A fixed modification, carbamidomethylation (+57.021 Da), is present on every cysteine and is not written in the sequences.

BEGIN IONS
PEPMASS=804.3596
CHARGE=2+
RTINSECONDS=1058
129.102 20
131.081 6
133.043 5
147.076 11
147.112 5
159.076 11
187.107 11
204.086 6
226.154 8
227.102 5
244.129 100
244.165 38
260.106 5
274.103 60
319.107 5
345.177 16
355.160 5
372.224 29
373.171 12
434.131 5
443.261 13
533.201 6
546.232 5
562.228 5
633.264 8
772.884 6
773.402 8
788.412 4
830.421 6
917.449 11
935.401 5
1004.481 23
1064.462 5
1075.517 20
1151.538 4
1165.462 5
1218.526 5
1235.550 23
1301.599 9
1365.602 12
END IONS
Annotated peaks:
y2 244.129
b3 274.103
y3 372.224
y11 1235.550
y9 1004.481
y10 1075.517
a4 345.177
y4 443.261
b4 373.171
b2 159.076
y1 147.076
y8 917.449
internal-KP 226.154
b5 533.201
y7 830.421
a2 131.081
y11-NH3 1218.526
C(cam) immonium 133.043
internal-VC 260.106
internal-CAS 319.107
b11 1165.462
b4-H2O 355.160
y2-NH3 227.102
Best candidate: SADVCASSCNLAKPQ 99%
PTMs: only the fixed ones
Precursor error: -2.0 ppm
Cleavages seen: 11 of 14

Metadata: Digest: trypsin. The data were collected using HCD fragmentation.